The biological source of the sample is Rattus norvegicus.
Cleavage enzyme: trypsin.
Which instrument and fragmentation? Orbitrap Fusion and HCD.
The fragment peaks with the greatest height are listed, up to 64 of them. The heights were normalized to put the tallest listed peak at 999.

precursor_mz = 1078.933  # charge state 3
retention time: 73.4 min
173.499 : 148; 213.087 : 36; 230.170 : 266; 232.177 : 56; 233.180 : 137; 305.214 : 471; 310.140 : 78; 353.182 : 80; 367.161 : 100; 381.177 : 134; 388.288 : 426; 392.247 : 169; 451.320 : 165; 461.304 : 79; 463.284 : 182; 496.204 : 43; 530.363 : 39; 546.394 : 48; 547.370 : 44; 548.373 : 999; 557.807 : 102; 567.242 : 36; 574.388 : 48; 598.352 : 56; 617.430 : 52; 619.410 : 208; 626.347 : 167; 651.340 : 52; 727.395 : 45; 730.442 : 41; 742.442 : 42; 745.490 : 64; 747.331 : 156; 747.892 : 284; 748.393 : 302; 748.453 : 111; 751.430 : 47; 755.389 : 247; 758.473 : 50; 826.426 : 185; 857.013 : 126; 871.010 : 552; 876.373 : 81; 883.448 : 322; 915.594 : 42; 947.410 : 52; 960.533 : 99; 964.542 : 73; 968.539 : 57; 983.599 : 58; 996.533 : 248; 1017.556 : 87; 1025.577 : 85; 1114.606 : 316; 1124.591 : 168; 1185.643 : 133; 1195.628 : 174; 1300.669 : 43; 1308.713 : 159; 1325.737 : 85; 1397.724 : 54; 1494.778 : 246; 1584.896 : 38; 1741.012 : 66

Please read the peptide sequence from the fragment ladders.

For the precursor at m/z 1078.933 in charge state 3+, the neutral mass is 3233.777 Da.

y ions, from the C-terminus, starting at water plus a proton (19.018):
y1 451.320: +432.302 = K(+304.21)
y2 548.373: +97.053 = P
y3 619.410: +71.037 = A
y4 748.453: +129.043 = E
y6 960.533: +212.080 = a gap that fits D + P (order open)
y7 1017.556: +57.023 = G
y8 1114.606: +97.050 = P
y9 1185.643: +71.037 = A
y10 1300.669: +115.026 = D
y11 1397.724: +97.055 = P
y12 1494.778: +97.054 = P
From: last y ion; to: whole peptide (MH+); difference: 1740.01 = an unassigned stretch

b ions: N-terminus first, starting mass one proton (1.007):
b1 392.247: +391.240 = S with the terminal +304.21
b2 463.284: +71.037 = A
b3 626.347: +163.063 = Y
b4 755.389: +129.042 = E
b5 826.426: +71.037 = A
b6 883.448: +57.022 = G
b7 996.533: +113.085 = L/I
b8 1124.591: +128.058 = Q
b9 1195.628: +71.037 = A
b10 1308.713: +113.085 = L/I
b11 1741.012: +432.299 = K(+304.21)

These singly charged ions give only part of the sequence: (+304.21)-SAYEAGLQALK(+304.21)PPDAPG{212.080}EAPK(+304.21). I and L are not distinguished.

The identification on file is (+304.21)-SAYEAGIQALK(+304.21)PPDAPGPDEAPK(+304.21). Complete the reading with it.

The gap of 212.080 is PD, calculated 212.080.
Calculated mass 3233.775 Da; observed 3233.777 Da.

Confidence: secure
Annotation:
451.32,y1+
548.37,y2+
619.41,y3+
748.45,y4+
960.53,y6+
1017.56,y7+
1114.61,y8+
557.81,y8++
1185.64,y9+
1300.67,y10+
1397.72,y11+
1494.78,y12+
747.89,y12++
392.25,b1+
463.28,b2+
626.35,b3+
755.39,b4+
826.43,b5+
883.45,b6+
996.53,b7+
1124.59,b8+
1195.63,b9+
1308.71,b10+
1741.01,b11+
871.01,b11++
1025.58,b14++
530.36,y2-H2O+
730.44,y4-H2O+
598.35,a3+
727.40,a4+
968.54,a7+
213.09,internal PD
310.14,internal PPD
367.16,internal PGPD
381.18,internal PPDA
496.20,internal PGPDE
546.39,internal LK(+304.21)
567.24,internal PGPDEA
617.43,internal ALK(+304.21)
742.44,internal K(+304.21)PPD
745.49,internal QALK(+304.21)
305.21,whole tag
748.39,y12++ 13C